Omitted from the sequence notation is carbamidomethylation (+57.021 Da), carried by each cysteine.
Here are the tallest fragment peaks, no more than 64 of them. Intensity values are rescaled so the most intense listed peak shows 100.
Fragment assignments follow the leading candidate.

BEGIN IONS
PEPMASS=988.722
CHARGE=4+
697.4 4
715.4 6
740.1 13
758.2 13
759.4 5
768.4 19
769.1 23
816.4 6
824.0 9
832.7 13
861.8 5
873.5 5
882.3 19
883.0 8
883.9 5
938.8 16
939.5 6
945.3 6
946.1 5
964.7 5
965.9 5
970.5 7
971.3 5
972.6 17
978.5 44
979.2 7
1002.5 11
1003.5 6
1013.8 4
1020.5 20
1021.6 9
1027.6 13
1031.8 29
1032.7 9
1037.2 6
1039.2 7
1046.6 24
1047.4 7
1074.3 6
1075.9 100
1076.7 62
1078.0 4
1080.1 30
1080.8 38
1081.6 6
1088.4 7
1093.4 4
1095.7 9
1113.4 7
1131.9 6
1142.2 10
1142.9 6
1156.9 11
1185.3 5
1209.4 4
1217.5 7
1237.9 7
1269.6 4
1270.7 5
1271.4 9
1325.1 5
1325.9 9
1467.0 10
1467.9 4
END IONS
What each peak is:
ion	m/z
y14++	740.1
y15++ +G	768.4
y16++ +Q	832.7
y17++ +V	882.3
y18++ +L	938.8
y19++ +W	1031.8
y21++ +SL	1131.9
y28++	1467.0
y28+++	978.5
y29+++ +F	1027.6
y30+++ +G	1046.6
y31+++ +T	1080.1
y33+++ +SV	1142.2
b7+	715.4
b8+ +T	816.4
b9+ +G	873.5
b10+ +F	1020.5
b21++	1095.7
y10-H2O+	1076.7
b7-H2O+	697.4
b10-H2O+	1002.5
b10-H2O+ iso1	1003.5
b10+ iso1	1021.6
Matches:
- GSQQQSVTGFPDGDDGNSLWLVQGPASEPCVPGAPLRK: 0.90
PTMs: only the fixed ones
Species: Chlamydomonas reinhardtii

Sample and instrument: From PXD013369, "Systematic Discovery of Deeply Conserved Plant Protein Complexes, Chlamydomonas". The sample was sourced from Chlamydomonas reinhardtii. Conditions of this sample: run type: fraction series; strain: UTEX 2337 (cell wall-less); material: whole cells; extract: nuclear extract (CelLytic PN kit); method: size exclusion fractionation (BioSep-SEC-s4000), Orbitrap Fusion; fraction: 34. The digest was prepared with trypsin. Fragment m/z values are accurate only to about 0.5.